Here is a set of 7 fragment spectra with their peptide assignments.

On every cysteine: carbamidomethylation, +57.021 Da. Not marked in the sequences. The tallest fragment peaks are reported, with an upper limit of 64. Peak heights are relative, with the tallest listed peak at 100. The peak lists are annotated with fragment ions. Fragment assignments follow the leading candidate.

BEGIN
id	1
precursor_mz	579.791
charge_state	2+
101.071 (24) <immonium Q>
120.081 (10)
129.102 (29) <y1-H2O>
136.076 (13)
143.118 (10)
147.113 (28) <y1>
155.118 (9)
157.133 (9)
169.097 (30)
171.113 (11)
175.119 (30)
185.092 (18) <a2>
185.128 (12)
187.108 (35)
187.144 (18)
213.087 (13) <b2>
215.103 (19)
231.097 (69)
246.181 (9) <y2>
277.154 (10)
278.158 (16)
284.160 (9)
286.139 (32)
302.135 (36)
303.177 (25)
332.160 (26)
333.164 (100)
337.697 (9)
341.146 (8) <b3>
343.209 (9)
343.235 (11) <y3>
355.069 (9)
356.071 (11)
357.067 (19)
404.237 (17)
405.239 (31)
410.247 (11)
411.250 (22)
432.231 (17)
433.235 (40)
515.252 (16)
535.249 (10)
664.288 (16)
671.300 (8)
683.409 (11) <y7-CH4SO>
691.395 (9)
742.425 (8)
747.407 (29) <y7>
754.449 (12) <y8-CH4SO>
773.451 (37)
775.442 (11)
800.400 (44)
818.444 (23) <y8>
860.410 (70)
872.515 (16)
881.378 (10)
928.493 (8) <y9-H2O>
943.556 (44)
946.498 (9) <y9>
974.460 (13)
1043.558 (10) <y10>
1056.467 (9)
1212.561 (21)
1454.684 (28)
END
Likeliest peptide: DPQAGISM(+15.99)PVK (fairly confident)
Modified residues: oxidation on M8 | Share of listed intensity explained: 18% | Backbone bonds with an ion: 7 of 10 | Stretches of unproven order: G5-M8

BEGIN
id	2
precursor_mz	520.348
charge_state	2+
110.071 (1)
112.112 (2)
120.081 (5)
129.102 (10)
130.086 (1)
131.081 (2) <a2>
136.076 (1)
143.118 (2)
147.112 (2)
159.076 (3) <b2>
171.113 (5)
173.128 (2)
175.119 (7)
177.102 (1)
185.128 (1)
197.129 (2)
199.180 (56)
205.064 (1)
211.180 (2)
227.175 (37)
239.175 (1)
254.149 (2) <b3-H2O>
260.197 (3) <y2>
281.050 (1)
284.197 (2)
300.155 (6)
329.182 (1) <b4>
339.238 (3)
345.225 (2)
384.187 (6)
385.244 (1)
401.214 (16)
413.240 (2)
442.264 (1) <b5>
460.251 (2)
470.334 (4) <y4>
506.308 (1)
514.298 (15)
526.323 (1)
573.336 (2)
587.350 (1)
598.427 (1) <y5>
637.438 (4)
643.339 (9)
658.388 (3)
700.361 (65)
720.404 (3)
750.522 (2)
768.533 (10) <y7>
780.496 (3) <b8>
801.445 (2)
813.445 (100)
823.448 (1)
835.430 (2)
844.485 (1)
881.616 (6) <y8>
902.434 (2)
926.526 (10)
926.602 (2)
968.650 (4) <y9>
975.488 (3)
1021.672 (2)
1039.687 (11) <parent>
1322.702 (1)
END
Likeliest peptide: ASLGLKPLKL (fairly confident)
Modified residues: none | Share of listed intensity explained: 11% | Backbone bonds with an ion: 7 of 9 | Stretches of unproven order: P7-L8, K9-L10

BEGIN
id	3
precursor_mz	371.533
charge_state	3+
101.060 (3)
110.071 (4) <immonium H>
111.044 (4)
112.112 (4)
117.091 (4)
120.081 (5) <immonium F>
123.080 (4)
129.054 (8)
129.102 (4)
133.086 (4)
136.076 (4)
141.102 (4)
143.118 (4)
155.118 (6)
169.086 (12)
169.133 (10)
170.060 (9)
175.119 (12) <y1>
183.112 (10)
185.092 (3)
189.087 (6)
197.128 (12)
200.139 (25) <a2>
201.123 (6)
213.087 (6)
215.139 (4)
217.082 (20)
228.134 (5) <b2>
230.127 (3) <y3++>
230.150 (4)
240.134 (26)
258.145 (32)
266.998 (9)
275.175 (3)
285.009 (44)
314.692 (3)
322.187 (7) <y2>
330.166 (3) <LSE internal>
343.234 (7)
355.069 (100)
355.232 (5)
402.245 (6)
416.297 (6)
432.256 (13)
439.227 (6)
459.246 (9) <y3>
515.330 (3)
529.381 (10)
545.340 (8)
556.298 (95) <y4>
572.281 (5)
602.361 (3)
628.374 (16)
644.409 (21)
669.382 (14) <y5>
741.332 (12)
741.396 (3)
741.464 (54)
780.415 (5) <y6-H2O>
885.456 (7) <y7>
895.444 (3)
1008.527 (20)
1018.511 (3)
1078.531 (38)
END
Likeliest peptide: NLSEIPHFR (confident)
Modified residues: none | Share of listed intensity explained: 24% | Backbone bonds with an ion: 6 of 8 | Stretches of unproven order: N1-L2, S3-E4

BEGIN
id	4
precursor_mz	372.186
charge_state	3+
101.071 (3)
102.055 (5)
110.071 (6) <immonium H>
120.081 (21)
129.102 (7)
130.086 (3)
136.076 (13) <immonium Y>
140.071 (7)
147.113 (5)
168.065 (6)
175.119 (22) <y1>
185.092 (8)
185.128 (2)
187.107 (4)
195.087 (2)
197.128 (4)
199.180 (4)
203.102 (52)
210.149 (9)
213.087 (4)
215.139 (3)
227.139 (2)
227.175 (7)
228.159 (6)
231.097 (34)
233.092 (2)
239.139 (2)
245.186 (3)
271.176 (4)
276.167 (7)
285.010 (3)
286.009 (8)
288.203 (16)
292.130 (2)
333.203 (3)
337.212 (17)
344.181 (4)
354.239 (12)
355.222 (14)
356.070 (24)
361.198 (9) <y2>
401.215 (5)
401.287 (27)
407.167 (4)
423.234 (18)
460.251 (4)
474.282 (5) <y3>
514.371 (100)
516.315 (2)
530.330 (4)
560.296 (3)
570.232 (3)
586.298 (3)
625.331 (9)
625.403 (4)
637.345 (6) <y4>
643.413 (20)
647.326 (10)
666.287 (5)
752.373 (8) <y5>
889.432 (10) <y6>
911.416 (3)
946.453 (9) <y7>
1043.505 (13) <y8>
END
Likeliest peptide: APGHDYIWR (confident)
Modified residues: none | Share of listed intensity explained: 16% | Backbone bonds with an ion: 8 of 8 | Stretches of unproven order: none

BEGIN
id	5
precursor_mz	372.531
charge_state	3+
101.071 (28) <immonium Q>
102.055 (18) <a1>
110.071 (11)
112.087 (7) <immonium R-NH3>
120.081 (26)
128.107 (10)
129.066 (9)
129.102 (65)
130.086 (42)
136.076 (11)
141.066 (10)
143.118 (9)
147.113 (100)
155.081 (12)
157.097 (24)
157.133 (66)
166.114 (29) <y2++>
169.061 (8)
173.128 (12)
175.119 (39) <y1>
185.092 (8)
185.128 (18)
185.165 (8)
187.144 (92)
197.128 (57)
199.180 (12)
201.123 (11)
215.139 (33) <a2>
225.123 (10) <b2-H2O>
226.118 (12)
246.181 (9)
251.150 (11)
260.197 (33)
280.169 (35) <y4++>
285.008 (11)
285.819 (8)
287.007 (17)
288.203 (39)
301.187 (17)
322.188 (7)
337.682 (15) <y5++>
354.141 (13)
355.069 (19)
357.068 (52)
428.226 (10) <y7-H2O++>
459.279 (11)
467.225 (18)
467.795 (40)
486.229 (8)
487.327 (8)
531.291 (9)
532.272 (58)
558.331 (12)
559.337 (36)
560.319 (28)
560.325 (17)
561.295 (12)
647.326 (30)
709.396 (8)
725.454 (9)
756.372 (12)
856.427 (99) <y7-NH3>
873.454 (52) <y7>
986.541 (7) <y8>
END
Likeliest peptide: ELQADLDRR (confident)
Modified residues: none | Share of listed intensity explained: 24% | Backbone bonds with an ion: 6 of 8 | Stretches of unproven order: Q3-A4, L6-D7

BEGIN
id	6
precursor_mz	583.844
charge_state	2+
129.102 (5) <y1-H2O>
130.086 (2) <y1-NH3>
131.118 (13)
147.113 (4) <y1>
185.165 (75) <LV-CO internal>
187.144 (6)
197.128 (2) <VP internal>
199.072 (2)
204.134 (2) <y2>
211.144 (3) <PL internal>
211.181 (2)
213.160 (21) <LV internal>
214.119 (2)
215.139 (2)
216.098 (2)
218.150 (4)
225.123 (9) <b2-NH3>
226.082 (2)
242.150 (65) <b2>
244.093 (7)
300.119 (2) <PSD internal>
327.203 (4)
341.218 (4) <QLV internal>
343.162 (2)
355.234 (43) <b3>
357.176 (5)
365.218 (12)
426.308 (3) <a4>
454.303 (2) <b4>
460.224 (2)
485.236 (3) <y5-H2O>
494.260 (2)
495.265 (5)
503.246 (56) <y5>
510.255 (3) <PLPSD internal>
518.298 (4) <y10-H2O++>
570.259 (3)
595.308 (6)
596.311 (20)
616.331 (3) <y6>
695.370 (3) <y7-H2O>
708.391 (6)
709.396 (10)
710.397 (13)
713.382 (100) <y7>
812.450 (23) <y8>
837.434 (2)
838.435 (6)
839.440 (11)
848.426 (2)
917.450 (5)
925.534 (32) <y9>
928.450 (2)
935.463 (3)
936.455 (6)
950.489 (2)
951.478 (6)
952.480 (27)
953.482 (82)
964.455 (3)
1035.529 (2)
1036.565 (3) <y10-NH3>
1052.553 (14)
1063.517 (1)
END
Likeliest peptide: IQLVPLPSDGK (confident)
Modified residues: none | Share of listed intensity explained: 61% | Backbone bonds with an ion: 7 of 10 | Stretches of unproven order: I1-Q2, P7-D9

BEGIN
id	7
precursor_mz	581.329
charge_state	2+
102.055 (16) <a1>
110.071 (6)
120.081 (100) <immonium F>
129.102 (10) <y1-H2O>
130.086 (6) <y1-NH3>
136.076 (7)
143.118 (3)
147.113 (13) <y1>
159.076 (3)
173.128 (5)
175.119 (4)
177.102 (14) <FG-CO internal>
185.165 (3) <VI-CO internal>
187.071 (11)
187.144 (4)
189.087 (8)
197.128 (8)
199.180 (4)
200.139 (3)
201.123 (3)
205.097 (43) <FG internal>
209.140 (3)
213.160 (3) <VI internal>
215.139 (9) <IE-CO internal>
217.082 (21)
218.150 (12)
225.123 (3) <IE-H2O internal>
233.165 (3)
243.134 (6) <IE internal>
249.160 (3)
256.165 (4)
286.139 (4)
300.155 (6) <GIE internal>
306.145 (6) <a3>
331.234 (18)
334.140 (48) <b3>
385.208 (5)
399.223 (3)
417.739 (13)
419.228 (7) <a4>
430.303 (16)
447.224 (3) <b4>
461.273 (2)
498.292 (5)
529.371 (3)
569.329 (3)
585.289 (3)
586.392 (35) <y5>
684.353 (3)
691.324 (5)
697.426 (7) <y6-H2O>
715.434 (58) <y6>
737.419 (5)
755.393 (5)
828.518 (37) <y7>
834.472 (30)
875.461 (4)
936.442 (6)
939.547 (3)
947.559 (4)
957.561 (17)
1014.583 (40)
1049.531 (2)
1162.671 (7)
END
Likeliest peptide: EFGIEQVVIK (fairly confident)
Modified residues: none | Share of listed intensity explained: 58% | Backbone bonds with an ion: 4 of 9 | Stretches of unproven order: E1-G3, Q6-I9

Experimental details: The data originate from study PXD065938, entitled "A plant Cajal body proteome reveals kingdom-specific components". Sample from Nicotiana benthamiana. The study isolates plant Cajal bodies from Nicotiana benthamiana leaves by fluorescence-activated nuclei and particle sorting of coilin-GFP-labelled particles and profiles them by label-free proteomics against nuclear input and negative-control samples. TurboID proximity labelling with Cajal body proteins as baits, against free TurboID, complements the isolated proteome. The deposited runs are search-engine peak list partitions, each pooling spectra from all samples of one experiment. Cleavage enzyme: trypsin. Fragment peaks have been charge-reduced to 1+ wherever their charge could be determined.